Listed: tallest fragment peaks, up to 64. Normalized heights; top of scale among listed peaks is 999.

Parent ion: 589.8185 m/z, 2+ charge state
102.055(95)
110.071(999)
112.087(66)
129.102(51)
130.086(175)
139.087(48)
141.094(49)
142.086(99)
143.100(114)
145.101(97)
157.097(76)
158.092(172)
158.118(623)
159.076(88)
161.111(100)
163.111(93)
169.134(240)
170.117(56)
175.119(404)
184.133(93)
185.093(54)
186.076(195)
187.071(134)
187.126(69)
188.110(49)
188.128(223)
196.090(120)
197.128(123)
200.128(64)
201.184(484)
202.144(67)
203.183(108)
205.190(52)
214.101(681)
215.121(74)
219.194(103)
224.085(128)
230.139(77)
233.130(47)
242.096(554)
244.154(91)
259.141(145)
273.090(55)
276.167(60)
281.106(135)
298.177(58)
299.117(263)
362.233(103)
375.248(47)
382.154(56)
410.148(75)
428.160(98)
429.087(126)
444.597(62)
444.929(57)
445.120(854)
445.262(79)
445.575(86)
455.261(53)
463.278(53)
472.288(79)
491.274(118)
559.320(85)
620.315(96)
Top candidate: [iTRAQ8plex]-GEESPVTR
Probability correct: 90%
Not ruled out: nothing close
PTMs: an iTRAQ 8-plex tag on the N-terminus; Molecular formula: C42[13C]7H83N14[15N]O18; Monoisotopic mass: 1177.6246 Da; Error: -1.8 ppm; Matched intensity: 15%; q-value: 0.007; From protein: Protein unc-45 homolog A (Unc45a, Q32PZ3); Protein positions: 915-922; Neutral mass: 1177.622 Da
Peak assignments:
- y1, 175.119
- y2, 276.167
- y4, 472.288
- y5, 559.320
- b1, 362.233
- b2, 491.274
- b3, 620.315
- y1-NH3, 158.092
- y2-NH3, 259.141
- y4-NH3, 455.261
- a2, 463.278
- imm. E, 102.055
- imm. R-NH3, 112.087

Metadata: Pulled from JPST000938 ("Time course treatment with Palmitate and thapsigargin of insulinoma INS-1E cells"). The biological source of the sample is Rattus rattus. The sample: material: INS-1E insulinoma cells; strain: INS-1E. Proteolysis was carried out with trypsin. Instrument and fragmentation method: LTQ Orbitrap Velos, HCD.